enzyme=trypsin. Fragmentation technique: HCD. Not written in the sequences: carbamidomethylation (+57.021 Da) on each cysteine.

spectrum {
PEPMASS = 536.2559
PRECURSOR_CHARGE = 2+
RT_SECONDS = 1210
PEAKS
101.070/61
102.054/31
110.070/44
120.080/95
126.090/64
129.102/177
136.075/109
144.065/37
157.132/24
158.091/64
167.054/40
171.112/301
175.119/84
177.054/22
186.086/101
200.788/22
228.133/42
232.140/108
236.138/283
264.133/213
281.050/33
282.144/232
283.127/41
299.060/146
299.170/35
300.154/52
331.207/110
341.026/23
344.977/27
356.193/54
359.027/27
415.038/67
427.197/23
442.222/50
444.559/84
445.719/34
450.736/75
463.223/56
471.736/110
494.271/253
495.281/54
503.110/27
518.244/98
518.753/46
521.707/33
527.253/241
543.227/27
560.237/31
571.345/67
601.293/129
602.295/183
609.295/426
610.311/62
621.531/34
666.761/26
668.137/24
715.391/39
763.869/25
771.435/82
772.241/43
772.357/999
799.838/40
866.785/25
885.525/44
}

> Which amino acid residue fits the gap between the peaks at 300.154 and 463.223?
The interval measures 163.069 and matches tyrosine (Y), residue mass 163.063.

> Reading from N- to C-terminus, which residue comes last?
R, arginine.

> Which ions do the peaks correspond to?
175.119 [y1] | 232.140 [y2] | 331.207 [y3] | 494.271 [y4] | 609.295 [y5] | 772.357 [y6] | 450.736 [y7++] | 300.154 [b2] | 463.223 [b3] | 158.091 [y1-NH3] | 442.222 [y7-NH3++] | 282.144 [b2-H2O] | 283.127 [b2-NH3] | 560.237 [b4-H2O] | 144.065 [a1] | 527.253 [p-H2O++] | 102.054 [immonium E] | 136.075 [immonium Y]

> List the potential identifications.
(ac)-EKYDYVGR - almost certain

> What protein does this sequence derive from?
Membrane-associated progesterone receptor component 2 (PGRMC2, O15173), residues 192 to 199.

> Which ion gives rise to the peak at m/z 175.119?
At m/z 175.119 the ion is y1, which denotes the last residue (R), charge 1+.

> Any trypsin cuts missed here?
1 in total, after K2.